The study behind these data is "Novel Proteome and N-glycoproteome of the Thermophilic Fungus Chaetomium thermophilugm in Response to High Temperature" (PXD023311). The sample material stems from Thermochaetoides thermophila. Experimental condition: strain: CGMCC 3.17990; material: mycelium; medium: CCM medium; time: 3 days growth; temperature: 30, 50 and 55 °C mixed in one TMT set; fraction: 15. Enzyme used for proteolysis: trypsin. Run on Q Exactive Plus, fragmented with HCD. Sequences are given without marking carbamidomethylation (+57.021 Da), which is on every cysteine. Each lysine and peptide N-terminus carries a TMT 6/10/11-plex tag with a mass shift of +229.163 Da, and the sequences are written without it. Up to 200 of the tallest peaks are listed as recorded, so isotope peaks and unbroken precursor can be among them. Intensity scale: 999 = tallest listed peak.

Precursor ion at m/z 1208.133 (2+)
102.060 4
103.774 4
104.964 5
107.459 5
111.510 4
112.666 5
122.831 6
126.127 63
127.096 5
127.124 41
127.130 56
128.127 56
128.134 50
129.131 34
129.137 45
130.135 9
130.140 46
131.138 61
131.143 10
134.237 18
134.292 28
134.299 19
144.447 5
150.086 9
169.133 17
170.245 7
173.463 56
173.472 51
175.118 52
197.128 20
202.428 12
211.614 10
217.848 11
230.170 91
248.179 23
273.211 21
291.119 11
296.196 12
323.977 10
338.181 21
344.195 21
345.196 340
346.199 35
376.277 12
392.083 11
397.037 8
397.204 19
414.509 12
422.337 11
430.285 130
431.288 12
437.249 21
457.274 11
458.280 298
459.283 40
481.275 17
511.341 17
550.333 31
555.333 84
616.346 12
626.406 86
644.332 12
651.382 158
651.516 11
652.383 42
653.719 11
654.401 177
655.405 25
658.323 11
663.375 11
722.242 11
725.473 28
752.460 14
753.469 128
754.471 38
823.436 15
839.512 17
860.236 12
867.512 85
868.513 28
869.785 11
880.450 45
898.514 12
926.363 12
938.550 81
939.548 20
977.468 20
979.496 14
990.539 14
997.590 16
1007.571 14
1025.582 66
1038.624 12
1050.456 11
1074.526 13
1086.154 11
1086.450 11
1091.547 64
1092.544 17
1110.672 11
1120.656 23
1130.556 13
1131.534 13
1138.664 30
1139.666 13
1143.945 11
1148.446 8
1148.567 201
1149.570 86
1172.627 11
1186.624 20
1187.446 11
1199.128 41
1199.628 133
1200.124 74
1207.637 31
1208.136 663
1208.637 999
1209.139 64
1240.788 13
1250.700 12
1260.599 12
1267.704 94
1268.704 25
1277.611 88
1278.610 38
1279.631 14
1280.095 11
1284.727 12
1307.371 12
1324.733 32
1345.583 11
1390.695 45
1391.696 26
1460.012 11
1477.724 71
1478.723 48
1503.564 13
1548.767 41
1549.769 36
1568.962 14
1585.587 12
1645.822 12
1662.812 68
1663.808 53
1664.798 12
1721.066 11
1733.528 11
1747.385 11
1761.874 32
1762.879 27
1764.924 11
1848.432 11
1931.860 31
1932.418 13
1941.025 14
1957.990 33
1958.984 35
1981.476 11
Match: DLPVVNASIEGPNGGDTIVYR 99%
Mods: only the fixed ones
Calculated monoisotopic mass: 2414.2644 Da
Species: Chaetomium thermophilum
Observed mass: 2414.251 Da
Order not shown by the fragments: P12-N13, G15-D16
Annotated peaks:
1208.637	precursor^2+ 13C
1208.136	precursor^2+
345.196	b1
458.280	b2
1148.567	y11
654.401	b4
651.382	y5
1199.628	precursor-17^2+
430.285	a2
753.469	b5
1267.704	b10
230.170	intact tag
1277.611	y12
1149.570	y11 13C
626.406	a4
867.512	b6
555.333	b3
938.550	b7
1200.124	precursor-17^2+ 13C
1477.724	y14
1662.812	y16
1025.582	b8
1091.547	y10
1209.139	precursor^2+ 13C2
126.127	reporter ion
131.138	reporter ion
128.127	reporter ion
127.130	reporter ion
1663.808	y16 13C
175.118	y1
128.134	reporter ion
1478.723	y14 13C
130.140	reporter ion
880.450	y8
129.137	reporter ion
1390.695	y13
652.383	y5 13C
1548.767	y15
127.124	reporter ion
1199.128	precursor-18^2+
459.283	b2 13C
754.471	b5 13C
1278.610	y12 13C
1549.769	y15 13C
346.199	b1 13C
1958.984	y19 13C
129.131	reporter ion
1957.990	y19
1761.874	y17
1324.733	b11
550.333	y4
1138.664	b9
725.473	a5
868.513	b6 13C
1762.879	y17 13C
1391.696	y13 13C
1268.704	b10 13C
655.405	b4 13C
1120.656	b9-18
338.181	y2
437.249	y3
977.468	y9-17
197.128	internal PV
939.548	b7 13C
397.204	internal IEGP
481.275	internal PVVNA
1092.544	y10 13C
169.133	internal PV-28
839.512	a6
997.590	a8
823.436	y7
979.496	y19^2+
1007.571	b8-18
1139.666	b9 13C
1130.556	y11-18
1074.526	y10-17
1131.534	y11-17
1664.798	y16 13C2
296.196	internal PVV
431.288	a2 13C
1110.672	a9
131.143	reporter ion
130.135	reporter ion